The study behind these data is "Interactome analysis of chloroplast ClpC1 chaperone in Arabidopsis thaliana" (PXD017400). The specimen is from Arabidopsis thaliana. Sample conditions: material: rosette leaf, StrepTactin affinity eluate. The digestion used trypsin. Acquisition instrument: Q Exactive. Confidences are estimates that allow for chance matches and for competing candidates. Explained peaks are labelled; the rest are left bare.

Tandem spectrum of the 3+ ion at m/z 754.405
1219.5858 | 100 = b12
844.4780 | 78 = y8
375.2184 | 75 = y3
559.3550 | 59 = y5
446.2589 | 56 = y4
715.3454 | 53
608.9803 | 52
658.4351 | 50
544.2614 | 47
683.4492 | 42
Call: TKDLGGTSTTQEVVDAVIAKLD
Certainty: 60%
Neutral mass: 2260.193 Da